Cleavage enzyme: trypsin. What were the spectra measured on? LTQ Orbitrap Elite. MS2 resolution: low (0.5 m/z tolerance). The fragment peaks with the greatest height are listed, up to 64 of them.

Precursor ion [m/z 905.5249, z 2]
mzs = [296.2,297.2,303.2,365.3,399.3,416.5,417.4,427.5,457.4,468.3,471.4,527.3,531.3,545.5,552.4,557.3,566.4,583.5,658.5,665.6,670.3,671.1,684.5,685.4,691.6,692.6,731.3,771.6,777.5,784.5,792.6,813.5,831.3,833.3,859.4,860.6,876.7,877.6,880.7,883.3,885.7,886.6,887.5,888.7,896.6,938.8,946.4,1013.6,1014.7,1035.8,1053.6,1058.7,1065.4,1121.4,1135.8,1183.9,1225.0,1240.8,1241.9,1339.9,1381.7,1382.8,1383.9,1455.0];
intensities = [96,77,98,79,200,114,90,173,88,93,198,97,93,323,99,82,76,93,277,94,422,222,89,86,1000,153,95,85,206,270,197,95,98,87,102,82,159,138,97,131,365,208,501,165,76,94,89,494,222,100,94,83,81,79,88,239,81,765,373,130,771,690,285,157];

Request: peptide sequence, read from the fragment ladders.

Precursor m/z 905.5249 at 2+ works out to 1809.035 Da neutral mass.

From a start of water plus a proton (19.018), the y ions read from the C-terminal end:
y2 303.2: +284.2 = a gap that could be F + H, or H + M(+15.99), or K/Q + R
y3 416.5: +113.3 = L/I
y4 545.5: +129.0 = E
y5 658.5: +113.0 = L/I
y6 771.6: +113.1 = L/I
y7 885.7: +114.1 = N
y8 1013.6: +127.9 = K/Q
y10 1183.9: +170.3 = a gap that could be A + V, or G + L/I
y11 1240.8: +56.9 = G
y12 1339.9: +99.1 = V
y13 1455.0: +115.1 = D
MH+ minus the last y ion: 355.0 = unidentified residues

Take a proton (1.007) as the start and read the b series from the N-terminus:
b(n) 471.4: +470.4 = unidentified residues
b(n) 684.5: +213.1 = a gap that could be G + R, or N + V

Given the precursor mass, the b ion at 684.5 and the y ion at 1183.9 break bonds that are 57.4 apart: G
Given the precursor mass, the b ion at 684.5 and the y ion at 1013.6 break bonds that are 112.9 apart: L/I

The steps fix (355.0 Da)DVGGL(K/Q)NLLEL(284.2 Da), where a mass stands for residues that they leave open. Mass does not tell L from I, so L stands for either.

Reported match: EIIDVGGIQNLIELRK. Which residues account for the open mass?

Gap 355.0 -> EII (355.211)
Gap 284.2 -> RK (284.196)
Its calculated mass is 1809.036 Da, and the precursor gives 1809.035.

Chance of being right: 99%
Fragment assignments:
y2	303.2
y3	416.5
b4	471.4
y4	545.5
b5-H2O	552.4
y5	658.5
y12++	670.3
b7	684.5
y6	771.6
y14++	784.5
y7	885.7
y7 iso1	886.6
precursor-H2O++	896.6
y8	1013.6
y8 iso1	1014.7
y10	1183.9
y11	1240.8
y11 iso1	1241.9
y12	1339.9
y13	1455.0